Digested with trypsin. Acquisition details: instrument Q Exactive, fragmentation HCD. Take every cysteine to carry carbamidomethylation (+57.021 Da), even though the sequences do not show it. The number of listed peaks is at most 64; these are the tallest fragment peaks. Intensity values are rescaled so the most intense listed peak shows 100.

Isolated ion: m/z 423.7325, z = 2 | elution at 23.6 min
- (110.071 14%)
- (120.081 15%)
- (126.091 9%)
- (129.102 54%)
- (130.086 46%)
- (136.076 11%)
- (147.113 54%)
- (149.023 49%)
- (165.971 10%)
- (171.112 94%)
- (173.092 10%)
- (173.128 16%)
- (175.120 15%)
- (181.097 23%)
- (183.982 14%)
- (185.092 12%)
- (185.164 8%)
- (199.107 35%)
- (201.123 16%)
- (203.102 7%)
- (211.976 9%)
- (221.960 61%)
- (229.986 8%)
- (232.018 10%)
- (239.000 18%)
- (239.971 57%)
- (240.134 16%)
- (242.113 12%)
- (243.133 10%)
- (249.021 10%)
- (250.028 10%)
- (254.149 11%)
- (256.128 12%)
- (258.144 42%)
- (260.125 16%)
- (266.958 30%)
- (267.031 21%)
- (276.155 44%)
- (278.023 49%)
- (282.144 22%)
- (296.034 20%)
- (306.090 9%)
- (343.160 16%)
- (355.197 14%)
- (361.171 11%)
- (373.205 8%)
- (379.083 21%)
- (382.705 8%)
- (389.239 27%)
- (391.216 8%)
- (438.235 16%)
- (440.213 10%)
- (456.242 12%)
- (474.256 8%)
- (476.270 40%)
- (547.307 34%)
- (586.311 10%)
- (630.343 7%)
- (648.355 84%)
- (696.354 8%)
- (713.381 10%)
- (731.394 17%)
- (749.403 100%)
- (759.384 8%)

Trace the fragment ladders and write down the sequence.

Taking the precursor at m/z 423.7325 with its charge of 2+, we get a neutral mass of 845.450 Da.

Series: y; read from: C-terminus; start: water plus a proton (19.018):
y1 147.113: +128.095 = K
y2 276.155: +129.042 = E
y3 389.239: +113.084 = L/I
y4 476.270: +87.031 = S
y5 547.307: +71.037 = A
y6 648.355: +101.048 = T
y7 749.403: +101.048 = T
Gap from the last y ion to MH+: 97.05 = P

The peptide assignment is PTTASLEK, for which the calculated mass is 845.449 Da. Telling L from I takes more than these masses.

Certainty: high, 99%
Annotation: 147.113 = y1, 276.155 = y2, 389.239 = y3, 476.270 = y4, 547.307 = y5, 648.355 = y6, 749.403 = y7, 199.107 = b2, 129.102 = y1-H2O, 130.086 = y1-NH3, 258.144 = y2-H2O, 630.343 = y6-H2O, 731.394 = y7-H2O, 181.097 = b2-H2O, 282.144 = b3-H2O, 440.213 = b5-H2O, 171.112 = a2, 173.092 = internal TA, 173.128 = internal SL-CO, 185.092 = internal TT-H2O, 201.123 = internal SL, 203.102 = internal TT, 242.113 = internal TAS-H2O, 243.133 = internal LE, 260.125 = internal TAS, 361.171 = internal TTAS, 373.205 = internal TASL